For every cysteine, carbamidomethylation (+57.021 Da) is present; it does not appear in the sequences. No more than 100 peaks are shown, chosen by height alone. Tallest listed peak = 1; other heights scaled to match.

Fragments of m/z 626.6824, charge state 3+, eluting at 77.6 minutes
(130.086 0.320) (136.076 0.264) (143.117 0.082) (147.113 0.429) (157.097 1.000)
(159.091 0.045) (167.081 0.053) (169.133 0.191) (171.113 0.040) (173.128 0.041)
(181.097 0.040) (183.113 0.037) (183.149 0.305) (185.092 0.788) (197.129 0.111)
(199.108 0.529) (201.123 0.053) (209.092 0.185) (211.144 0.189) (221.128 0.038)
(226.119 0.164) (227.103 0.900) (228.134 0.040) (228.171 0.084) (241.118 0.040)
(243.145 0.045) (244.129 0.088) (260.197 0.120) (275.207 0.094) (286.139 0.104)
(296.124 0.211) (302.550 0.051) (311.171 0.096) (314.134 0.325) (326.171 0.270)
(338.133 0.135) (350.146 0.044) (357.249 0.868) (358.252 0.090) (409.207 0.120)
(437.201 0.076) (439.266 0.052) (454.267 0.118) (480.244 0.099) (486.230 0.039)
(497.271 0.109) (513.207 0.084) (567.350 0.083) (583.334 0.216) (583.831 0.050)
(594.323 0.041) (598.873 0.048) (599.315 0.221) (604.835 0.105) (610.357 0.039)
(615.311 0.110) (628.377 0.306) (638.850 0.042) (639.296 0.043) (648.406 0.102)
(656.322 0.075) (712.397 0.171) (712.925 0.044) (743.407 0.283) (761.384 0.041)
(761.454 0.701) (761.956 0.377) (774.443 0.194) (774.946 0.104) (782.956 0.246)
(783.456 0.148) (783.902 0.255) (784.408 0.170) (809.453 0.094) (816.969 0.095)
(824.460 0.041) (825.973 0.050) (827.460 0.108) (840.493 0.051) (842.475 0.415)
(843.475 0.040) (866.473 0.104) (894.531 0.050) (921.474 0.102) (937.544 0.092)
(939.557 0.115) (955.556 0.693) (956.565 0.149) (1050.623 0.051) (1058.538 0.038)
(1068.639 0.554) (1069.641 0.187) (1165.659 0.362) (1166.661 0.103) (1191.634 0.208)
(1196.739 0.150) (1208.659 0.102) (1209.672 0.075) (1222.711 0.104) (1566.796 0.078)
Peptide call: none found

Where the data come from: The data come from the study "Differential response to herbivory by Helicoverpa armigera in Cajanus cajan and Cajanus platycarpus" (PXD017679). Sampled organism(s): Cajanus cajan. Recorded for this sample: material: leaf. The digesting enzyme was trypsin. For these measurements the instrument was Q Exactive HF.